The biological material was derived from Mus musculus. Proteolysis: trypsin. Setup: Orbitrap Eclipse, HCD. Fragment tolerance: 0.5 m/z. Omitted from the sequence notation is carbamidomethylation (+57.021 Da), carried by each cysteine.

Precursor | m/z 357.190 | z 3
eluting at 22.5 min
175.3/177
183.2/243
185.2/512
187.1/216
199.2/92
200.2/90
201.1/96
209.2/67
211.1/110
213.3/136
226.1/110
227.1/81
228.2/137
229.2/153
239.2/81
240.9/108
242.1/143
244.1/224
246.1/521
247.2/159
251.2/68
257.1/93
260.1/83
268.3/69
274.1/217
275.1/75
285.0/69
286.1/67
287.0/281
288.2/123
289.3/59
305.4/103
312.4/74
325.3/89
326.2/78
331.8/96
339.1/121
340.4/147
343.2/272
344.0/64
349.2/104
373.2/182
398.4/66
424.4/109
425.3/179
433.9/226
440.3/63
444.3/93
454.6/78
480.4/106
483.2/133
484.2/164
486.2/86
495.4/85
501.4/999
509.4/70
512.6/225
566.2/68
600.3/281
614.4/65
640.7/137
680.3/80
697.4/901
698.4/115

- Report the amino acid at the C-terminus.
  Arginine [R].

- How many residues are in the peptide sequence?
  9 amino acid residues.

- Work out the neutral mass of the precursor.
  Neutral mass: 1068.548 Da; formula: (m/z − 1.00728) × 3.

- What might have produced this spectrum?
  VSWGQSHLR (firm, 99%)

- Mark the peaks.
  y_3 +HLR	425.3
y_6 +GQS	697.4
y_6(2+)	349.2
b_2 +VS	187.1
b_3 +W	373.2
y_6 iso1	698.4

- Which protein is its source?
  tRNA (34-2'-O)-methyltransferase regulator WDR6 (Wdr6, Q99ME2), residues 97 to 105.

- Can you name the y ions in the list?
  y3 and y6.